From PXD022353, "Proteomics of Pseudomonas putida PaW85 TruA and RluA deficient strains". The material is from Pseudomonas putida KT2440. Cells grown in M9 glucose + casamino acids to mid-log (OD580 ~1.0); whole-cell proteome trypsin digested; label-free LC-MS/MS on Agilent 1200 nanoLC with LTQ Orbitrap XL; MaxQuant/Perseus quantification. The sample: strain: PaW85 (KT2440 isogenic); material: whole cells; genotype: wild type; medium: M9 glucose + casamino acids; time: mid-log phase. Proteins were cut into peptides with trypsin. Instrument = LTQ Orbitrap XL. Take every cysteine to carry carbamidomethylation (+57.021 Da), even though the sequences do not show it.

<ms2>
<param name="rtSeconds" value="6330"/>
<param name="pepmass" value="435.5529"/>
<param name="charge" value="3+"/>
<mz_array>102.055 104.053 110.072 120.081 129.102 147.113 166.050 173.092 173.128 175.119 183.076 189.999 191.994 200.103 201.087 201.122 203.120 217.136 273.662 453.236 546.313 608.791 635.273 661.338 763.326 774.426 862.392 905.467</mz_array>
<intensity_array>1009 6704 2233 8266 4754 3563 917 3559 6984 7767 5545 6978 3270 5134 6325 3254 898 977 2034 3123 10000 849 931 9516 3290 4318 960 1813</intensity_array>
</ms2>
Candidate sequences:
* AQAEMLDWRGK | very high
Elemental formula: C56H89N17O17S
Calculated mass: 1303.6343 Da
Share of listed intensity explained: 59%
Cleavages seen: 6 of 10
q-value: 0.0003
Protein: Phosphoserine aminotransferase (serC, Q88M07)
Residues: 23-33
Matched peaks:
546.313,y4
661.338,y5
104.053,Imm-M
201.087,internal AE
183.076,b2-NH3
200.103,b2
129.102,y1-H2O
774.426,y6
147.113,y1
173.092,internal AE-CO
453.236,y7²⁺
273.662,y4²⁺
905.467,y7
102.055,Imm-E
608.791,y10-NH3²⁺